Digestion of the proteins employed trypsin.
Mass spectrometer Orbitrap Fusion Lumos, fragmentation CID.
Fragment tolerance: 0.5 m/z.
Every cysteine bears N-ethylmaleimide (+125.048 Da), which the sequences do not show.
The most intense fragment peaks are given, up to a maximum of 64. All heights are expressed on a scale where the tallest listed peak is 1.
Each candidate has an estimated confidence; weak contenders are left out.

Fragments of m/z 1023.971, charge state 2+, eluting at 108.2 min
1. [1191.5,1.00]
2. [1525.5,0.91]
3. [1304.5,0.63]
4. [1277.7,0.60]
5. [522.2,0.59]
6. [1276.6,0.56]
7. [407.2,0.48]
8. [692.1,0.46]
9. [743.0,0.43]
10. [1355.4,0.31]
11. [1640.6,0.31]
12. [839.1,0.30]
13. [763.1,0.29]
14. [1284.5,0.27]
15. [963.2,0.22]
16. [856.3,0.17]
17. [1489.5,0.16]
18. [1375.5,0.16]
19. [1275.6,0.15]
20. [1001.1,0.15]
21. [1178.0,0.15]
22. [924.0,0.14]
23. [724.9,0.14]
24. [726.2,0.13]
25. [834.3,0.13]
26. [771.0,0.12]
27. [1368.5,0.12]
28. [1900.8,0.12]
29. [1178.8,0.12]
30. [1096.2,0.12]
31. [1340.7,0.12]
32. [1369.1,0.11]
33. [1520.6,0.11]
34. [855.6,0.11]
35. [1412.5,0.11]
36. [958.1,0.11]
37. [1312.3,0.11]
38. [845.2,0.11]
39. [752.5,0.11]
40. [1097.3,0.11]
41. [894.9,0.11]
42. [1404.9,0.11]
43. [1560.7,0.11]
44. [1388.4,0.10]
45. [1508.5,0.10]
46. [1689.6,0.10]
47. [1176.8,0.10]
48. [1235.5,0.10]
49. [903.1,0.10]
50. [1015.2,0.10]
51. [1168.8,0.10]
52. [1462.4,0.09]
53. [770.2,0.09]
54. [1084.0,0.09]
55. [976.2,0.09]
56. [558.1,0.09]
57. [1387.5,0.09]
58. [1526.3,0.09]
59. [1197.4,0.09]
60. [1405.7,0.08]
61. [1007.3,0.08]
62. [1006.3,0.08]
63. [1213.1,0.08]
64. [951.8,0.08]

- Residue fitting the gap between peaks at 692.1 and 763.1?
  A gap of 71.0 fits alanine (A), residue mass 71.0.

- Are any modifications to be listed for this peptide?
  No.

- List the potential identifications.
  DIEEANAICEAAGLDPYK
Chance of being right: 0.99

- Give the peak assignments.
  407.2: y3 +PYK
522.2: y4 +D
692.1: y6 +GL
763.1: y7 +A
834.3: y8 +A
963.2: y9 +E
1191.5: y10 +C
1304.5: y11 +I
1375.5: y12 +A
1489.5: y13 +N
1560.7: y14 +A
1689.6: y15 +E
845.2: y15 2+
558.1: b5
743.0: b7 +NA
856.3: b8 +I
1284.5: b11 +CEA
1355.4: b12 +A
1412.5: b13 +G
1525.5: b14 +L
1640.6: b15 +D
1900.8: b17 +PY
726.2: b7-NH3
839.1: b8-NH3
1508.5: b14-NH3